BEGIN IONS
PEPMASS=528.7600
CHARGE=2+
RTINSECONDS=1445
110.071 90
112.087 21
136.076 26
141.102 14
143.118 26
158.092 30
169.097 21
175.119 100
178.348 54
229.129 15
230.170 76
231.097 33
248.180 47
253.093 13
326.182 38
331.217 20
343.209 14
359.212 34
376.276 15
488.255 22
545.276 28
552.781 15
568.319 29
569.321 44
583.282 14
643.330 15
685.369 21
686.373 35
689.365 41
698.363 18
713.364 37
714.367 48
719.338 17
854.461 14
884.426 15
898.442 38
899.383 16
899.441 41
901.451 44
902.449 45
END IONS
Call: [TMT6plex]-DSYESAR [0.60]
Measured neutral mass: 1055.505 Da
Matched peaks: [(175.119, "y1+"), (230.170, "tag ion"), (158.092, "y1-NH3+"), (136.076, "Y immonium"), (112.087, "R-NH3 immonium"), (229.129, "y2-NH3+")]

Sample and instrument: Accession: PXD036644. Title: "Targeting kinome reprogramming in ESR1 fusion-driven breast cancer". The study's record names Homo sapiens and Mus musculus. Recorded for this sample: material: patient-derived xenograft tumor; clinical group: ER-positive breast cancer; fraction: 04. The digest was prepared with trypsin. Spectra were recorded on LTQ Orbitrap using HCD fragmentation.